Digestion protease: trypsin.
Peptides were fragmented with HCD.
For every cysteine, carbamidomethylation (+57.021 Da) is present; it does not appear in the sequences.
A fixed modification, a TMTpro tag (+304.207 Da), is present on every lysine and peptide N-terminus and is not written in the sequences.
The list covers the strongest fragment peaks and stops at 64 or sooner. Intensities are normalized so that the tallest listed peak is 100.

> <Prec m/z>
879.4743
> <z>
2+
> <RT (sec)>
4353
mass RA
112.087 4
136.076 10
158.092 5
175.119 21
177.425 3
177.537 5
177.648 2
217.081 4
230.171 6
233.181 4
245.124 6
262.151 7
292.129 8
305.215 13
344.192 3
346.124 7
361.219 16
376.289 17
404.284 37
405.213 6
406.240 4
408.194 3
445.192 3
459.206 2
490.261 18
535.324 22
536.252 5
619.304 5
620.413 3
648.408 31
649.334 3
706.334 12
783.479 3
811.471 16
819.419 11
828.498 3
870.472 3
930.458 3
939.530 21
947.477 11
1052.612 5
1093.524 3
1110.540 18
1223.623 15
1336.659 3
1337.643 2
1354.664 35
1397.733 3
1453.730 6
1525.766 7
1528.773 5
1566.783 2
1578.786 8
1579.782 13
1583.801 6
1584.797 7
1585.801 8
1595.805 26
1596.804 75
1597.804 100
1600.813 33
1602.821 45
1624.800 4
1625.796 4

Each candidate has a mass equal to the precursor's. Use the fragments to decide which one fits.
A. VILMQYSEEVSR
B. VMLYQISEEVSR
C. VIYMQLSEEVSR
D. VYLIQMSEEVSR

B; VMLYQISEEVSR.

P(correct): 99%
Ion assignments:
mz,ion
175.119,y1 +R
262.151,y2 +S
361.219,y3 +V
490.261,y4 +E
619.304,y5 +E
706.334,y6 +S
819.419,y7 +I
947.477,y8 +Q
1110.540,y9 +Y
1223.623,y10 +L
1354.664,y11 +M
404.284,b1 +V
535.324,b2 +M
648.408,b3 +L
811.471,b4 +Y
939.530,b5 +Q
1052.612,b6 +I
1397.733,b9 +SEE
158.092,y1-NH3
245.124,y2-NH3
344.192,y3-NH3
930.458,y8-NH3
1093.524,y9-NH3
1336.659,y11-H2O
1337.643,y11-NH3
376.289,a1
620.413,a3
783.479,a4
870.472,precursor-H2O++
217.081,SE internal
292.129,YQ internal
346.124,SEE internal
405.213,LYQ internal
408.194,MLY internal
445.192,SEEV internal
459.206,ISEE internal
536.252,MLYQ internal
112.087,R-NH3 immonium
136.076,Y immonium
305.215,intact tag